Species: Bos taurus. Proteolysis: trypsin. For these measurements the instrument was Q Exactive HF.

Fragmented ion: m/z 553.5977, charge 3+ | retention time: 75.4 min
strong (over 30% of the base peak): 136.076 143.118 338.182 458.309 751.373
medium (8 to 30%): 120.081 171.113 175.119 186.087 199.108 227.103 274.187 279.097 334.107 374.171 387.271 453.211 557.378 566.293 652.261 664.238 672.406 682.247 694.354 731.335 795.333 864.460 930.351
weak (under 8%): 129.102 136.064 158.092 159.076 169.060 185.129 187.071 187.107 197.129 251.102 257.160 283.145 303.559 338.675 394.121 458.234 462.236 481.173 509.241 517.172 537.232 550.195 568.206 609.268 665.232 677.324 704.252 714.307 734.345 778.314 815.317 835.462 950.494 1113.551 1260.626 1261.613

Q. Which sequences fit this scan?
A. DAM(+15.99)FSNLIGQLDYR (confidence 99%)

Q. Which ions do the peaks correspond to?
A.
175.119	y1
338.182	y2
453.211	y3
566.293	y4
694.354	y5
751.373	y6
864.460	y7
187.071	b2
334.107	b3
481.173	b4
568.206	b5
682.247	b6
795.333	b7
158.092	y1-17
677.324	y5-17
338.675	y5-18^2
734.345	y6-17
169.060	b2-18
550.195	b5-18
664.238	b6-18
665.232	b6-17
731.335	b7-64
778.314	b7-17
159.076	a2
143.118	int(IG-28)
171.113	int(IG)
186.087	int(GQ)
251.102	int(DY-28)
279.097	int(DY)
462.236	int(FSNL)
120.081	F immonium
136.076	Y immonium

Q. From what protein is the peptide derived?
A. Trifunctional enzyme subunit alpha, mitochondrial (O62828), residues 433 to 446; the same sequence is also encoded elsewhere (other genes: 2).

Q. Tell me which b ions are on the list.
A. b2, b3, b4, b5, b6 and b7.

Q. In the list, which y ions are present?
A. y1, y2, y3, y4, y5, y6 and y7.

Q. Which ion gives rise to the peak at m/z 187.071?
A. The peak at m/z 187.071 is the ion b2, which here means the first 2 residues (DA), charge 1+.